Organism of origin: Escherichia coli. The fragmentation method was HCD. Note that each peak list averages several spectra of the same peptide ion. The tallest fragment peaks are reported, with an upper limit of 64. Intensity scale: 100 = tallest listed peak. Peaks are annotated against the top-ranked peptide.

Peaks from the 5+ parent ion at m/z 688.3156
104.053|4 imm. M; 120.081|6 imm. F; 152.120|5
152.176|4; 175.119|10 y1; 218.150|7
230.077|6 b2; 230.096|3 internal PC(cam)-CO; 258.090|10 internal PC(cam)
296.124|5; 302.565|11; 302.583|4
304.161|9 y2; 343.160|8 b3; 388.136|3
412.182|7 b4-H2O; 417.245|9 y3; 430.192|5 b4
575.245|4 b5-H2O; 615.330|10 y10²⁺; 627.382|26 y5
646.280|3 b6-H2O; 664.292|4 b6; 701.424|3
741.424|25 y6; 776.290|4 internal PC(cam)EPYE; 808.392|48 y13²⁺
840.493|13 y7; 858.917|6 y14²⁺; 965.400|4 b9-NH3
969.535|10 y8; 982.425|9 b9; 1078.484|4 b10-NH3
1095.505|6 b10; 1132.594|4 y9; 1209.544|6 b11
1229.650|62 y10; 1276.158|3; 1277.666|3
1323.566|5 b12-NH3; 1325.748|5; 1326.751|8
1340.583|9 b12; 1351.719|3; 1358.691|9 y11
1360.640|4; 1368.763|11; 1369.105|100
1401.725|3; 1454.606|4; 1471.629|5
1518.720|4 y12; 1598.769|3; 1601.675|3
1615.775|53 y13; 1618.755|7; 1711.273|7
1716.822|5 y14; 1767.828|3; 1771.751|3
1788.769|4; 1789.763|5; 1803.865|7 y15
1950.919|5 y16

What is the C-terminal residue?
The residue is arginine (R).

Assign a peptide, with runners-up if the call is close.
NDLSYAGNFLNMM(ox)FSTPC(cam)EPYEVNPILER
Confidence: high, 90%
Alternatives: NDLSYAGNFLNM(ox)MFSTPC(cam)EPYEVNPILER (very low, 10%)